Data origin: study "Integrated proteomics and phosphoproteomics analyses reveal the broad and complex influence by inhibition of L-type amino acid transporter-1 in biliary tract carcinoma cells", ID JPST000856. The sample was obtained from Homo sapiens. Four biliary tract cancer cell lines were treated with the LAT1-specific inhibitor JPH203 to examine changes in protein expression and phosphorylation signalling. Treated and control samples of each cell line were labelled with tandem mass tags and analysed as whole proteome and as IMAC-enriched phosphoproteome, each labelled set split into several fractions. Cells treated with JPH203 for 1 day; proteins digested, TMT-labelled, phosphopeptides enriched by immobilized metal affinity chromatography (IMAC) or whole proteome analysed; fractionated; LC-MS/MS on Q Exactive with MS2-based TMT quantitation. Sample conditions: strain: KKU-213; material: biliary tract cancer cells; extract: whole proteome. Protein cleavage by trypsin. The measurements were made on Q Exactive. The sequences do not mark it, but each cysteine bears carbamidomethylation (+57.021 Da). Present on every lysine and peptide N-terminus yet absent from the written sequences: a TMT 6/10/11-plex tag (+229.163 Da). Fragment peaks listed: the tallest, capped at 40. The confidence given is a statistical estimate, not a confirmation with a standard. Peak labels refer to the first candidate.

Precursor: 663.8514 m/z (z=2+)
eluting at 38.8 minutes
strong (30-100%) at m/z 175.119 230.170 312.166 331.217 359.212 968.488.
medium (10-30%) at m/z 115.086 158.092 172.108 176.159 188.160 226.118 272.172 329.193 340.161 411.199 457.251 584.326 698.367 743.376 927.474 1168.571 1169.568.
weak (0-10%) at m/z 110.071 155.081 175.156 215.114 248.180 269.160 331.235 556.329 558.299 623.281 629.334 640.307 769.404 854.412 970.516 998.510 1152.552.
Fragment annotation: 175.119 y1 +R, 272.172 y2 +P, 329.193 y3 +G, 457.251 y4 +Q, 968.488 y8, 359.212 b1 +E, 998.510 b6, 158.092 y1-NH3, 312.166 y3-NH3, 331.217 a1, 970.516 a6, 155.081 internal GP, 230.170 intact tag
Putative IDs:
1) ERPEEQGPR - 75%
2) EPREEQGPR - 20%
These differ by one swap of neighbours.